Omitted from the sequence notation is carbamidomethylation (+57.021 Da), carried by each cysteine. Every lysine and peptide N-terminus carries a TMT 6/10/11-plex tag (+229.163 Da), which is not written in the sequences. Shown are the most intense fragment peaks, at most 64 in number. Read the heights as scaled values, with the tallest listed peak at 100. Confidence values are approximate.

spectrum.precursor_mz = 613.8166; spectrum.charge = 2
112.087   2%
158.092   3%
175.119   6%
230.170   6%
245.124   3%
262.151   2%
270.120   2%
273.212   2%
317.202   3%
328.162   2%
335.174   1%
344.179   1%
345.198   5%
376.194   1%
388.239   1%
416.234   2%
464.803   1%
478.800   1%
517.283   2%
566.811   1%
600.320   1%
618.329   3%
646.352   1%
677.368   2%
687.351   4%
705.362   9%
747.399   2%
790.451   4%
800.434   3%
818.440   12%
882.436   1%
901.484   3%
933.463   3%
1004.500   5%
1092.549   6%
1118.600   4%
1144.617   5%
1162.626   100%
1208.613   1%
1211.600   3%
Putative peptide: DATTSLM[+15.9949]SR, near certain, 99%
Modified residues: oxidation on M7 | Chemical formula: C46[13C]4H88N13[15N]O19S | Precursor error: +0.9 ppm | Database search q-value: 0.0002 | From protein: HPr kinase/phosphorylase (hprK, P60700) | Protein's organism: Staphylococcus aureus
Peak assignments:
b6	818.440
b5	705.362
y1	175.119
tag ion	230.170
b1	345.198
b5-H2O	687.351
a6	790.451
b7-CH4SO	901.484
y2-NH3	245.124
y1-NH3	158.092
a1	317.202
b6-H2O	800.434
b4	618.329
a5	677.368
y2	262.151
b2	416.234
y7-CH4SO	747.399
b3	517.283
imm R-NH3	112.087
a2	388.239
y6-CH4SO	646.352
y8	882.436
b4-H2O	600.320

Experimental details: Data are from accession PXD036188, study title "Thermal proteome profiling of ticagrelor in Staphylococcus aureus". Species of origin: Staphylococcus aureus. Experimental condition: tmt mix: ticagrelor doses and temperatures (2D thermal proteome profiling). Enzymatic digestion was performed using trypsin. Instrument of acquisition: Q Exactive.